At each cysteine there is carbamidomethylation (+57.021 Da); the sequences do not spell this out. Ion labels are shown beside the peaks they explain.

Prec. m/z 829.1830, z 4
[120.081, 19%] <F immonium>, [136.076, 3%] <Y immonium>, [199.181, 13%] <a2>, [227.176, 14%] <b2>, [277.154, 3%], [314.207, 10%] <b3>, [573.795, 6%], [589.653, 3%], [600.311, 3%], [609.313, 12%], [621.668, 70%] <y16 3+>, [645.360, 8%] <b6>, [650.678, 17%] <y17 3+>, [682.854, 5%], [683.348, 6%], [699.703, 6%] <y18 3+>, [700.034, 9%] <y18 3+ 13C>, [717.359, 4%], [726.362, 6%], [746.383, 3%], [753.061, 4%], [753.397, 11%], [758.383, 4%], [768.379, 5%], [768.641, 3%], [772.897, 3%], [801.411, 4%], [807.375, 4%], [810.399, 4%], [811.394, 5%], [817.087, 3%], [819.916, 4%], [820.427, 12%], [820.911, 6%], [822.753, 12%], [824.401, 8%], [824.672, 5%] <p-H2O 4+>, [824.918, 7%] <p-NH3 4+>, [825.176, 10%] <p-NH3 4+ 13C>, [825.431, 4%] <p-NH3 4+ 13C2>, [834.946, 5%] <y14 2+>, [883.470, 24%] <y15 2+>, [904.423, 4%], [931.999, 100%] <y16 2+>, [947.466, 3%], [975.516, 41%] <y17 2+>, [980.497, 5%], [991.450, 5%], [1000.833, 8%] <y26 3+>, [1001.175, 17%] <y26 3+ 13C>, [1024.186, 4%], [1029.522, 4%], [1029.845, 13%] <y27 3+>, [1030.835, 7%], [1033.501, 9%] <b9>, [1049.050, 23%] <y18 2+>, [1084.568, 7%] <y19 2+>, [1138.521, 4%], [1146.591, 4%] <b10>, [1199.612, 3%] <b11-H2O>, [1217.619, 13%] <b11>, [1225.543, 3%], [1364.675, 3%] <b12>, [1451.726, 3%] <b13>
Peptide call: LLSPAYSWDLAFSPPPQIQYVKVAHDSQR
Estimated confidence: very likely, 90%
Mods: none | Molecular formula: C154H229N39O43 | Calculated mass: 3312.6931 Da | Error: +2.9 ppm | Order taken from the database: P4-Y6, S7-D9, P16-R29

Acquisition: Sample details: run type: standard. Ions fragmented via HCD. These are synthetic peptides, not a digest.